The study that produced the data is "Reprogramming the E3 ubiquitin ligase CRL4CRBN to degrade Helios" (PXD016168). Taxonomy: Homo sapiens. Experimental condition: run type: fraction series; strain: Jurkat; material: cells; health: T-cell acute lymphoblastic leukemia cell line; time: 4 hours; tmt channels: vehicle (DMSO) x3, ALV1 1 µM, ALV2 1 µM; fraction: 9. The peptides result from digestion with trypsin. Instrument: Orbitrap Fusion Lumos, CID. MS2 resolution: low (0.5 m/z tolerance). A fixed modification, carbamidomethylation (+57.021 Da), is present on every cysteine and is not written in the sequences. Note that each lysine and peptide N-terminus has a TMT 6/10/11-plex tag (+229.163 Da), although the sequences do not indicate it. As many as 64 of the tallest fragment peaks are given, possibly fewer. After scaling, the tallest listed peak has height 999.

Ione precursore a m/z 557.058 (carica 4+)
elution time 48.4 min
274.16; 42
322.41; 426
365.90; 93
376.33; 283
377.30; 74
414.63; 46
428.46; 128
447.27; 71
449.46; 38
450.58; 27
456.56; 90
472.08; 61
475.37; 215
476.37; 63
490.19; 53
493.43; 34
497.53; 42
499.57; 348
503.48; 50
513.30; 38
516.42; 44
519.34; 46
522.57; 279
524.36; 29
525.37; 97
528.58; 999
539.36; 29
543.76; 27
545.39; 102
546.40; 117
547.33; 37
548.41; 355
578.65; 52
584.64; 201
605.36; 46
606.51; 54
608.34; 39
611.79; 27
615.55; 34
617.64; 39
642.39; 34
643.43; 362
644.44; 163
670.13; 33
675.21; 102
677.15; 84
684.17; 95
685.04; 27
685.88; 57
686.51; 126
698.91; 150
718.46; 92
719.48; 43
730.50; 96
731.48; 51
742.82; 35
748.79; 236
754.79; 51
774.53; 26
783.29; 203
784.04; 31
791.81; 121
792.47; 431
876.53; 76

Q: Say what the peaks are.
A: 376.33 = y1 | 475.37 = y2 | 546.40 = y3 | 643.43 = y4 | 322.41 = y4^2 | 730.50 = y5 | 365.90 = y5^2 | 642.39 = y10^2 | 685.88 = y11^2 | 605.36 = b3 | 718.46 = b4 | 428.46 = b5^2 | 615.55 = b9^2 | 684.17 = b10^2 | 456.56 = b10^3 | 748.79 = b11^2 | 499.57 = b11^3 | 791.81 = b12^2 | 528.58 = b12^3 | 584.64 = b14^3 | 377.30 = y1 isotope | 476.37 = y2 isotope | 547.33 = y3 isotope | 644.44 = y4 isotope | 719.48 = b4 isotope | 731.48 = y5 isotope

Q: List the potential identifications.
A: NFNIHSSISHESPAVK
Reliability: near certain